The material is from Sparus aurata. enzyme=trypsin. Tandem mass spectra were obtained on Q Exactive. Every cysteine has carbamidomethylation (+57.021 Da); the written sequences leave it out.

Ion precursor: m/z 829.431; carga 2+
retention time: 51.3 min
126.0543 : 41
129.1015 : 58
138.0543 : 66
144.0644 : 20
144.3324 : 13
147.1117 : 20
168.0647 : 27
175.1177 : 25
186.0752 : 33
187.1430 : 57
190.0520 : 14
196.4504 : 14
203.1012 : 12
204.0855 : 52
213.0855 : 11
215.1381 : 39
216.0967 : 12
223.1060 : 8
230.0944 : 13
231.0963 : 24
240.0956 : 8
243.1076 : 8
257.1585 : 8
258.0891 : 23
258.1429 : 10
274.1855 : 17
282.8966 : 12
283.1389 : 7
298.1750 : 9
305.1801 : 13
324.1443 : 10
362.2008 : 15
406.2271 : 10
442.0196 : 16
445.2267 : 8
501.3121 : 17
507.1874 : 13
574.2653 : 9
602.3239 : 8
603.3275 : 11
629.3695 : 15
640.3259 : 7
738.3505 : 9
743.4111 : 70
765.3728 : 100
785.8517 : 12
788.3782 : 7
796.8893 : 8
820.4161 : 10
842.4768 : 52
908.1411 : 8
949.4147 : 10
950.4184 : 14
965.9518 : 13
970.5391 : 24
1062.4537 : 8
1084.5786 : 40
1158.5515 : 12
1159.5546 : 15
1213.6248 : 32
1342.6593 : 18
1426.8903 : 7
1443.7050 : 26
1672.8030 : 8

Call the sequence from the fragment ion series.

Taking the precursor at m/z 829.431 with its charge of 2+, we get a neutral mass of 1656.847 Da.

Reading the y ions from the C-terminus, with water plus a proton (19.018) as the start:
y1 175.1177: +156.0999 = R
y2 274.1855: +99.0678 = V
y4 501.3121: +227.1266 = a gap consistent with A + R, or L/I + N, or Q + V
y5 629.3695: +128.0574 = Q
y6 743.4111: +114.0416 = N
y7 842.4768: +99.0657 = V
y8 970.5391: +128.0623 = Q
y9 1084.5786: +114.0395 = N
y10 1213.6248: +129.0462 = E
y11 1342.6593: +129.0345 = E
y12 1443.7050: +101.0457 = T
Step from the last y ion to MH+: 214.15 = a gap consistent with L/I + T

b ladder, read from the N-terminal end, beginning with a proton (1.007):
b2 215.1381: +214.1308 = a gap consistent with L/I + T
b4 445.2267: +230.0886 = a gap consistent with E + T
b5 574.2653: +129.0386 = E

These singly charged ions give only part of the sequence: <214.1308>TEENQVNQ<227.1266>VR.

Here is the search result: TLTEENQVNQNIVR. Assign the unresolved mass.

214.1308: TL, 214.132 by calculation
227.1266: NI, 227.127 by calculation
Peptide mass: 1656.843 Da (calculated).

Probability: 0.99
Peak identities:
743.4111  y6
187.1430  a2
842.4768  y7
1084.5786  y9
215.1381  b2
1213.6248  y10
1443.7050  y12
175.1177  y1
970.5391  y8
1342.6593  y11
501.3121  y4
274.1855  y2
629.3695  y5
820.4161  prec-18(2+)
298.1750  b3-18
574.2653  b5
257.1585  y2-17
445.2267  b4